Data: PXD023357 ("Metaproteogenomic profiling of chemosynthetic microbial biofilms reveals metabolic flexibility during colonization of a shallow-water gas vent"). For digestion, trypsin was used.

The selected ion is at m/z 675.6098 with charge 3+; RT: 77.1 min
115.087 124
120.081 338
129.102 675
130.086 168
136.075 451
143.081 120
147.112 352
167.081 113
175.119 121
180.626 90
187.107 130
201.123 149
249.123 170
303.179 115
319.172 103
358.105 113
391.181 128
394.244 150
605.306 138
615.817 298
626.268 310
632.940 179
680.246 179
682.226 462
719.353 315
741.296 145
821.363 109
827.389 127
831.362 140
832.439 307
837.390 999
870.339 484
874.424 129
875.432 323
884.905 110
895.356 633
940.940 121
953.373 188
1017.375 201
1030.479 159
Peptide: EREFAM(ox)DLM(ox)EDYC(cam)GAR
Estimated probability: 90%
Modifications: oxidation on M6, oxidation on M9 and carbamidomethylation on C13
Molecular formula: C82H125N23O31S3
Monoisotopic mass: 2023.8074 Da
Error: +0.1 ppm
Matched intensity: 32%
Cleavages seen: 7 of 15
Observed mass: 2023.808 Da
Order taken from the database: E1-D7, Y12-C13, G14-A15
Fragment ions:
115.087 124 ?
120.081 338 imm. F
129.102 675 ?
130.086 168 ?
136.075 451 imm. Y
143.081 120 ?
147.112 352 ?
167.081 113 ?
175.119 121 y1
180.626 90 ?
187.107 130 ?
201.123 149 ?
249.123 170 ?
303.179 115 y3
319.172 103 ?
358.105 113 ?
391.181 128 ?
394.244 150 ?
605.306 138 ?
615.817 298 ?
626.268 310 y5
632.940 179 ?
680.246 179 ?
682.226 462 ?
719.353 315 ?
741.296 145 y6
821.363 109 ?
827.389 127 ?
831.362 140 b7-CH4SO
832.439 307 ?
837.390 999 ?
870.339 484 y7
874.424 129 ?
875.432 323 ?
884.905 110 ?
895.356 633 b7
940.940 121 ?
953.373 188 y8-CH4SO
1017.375 201 y8
1030.479 159 ?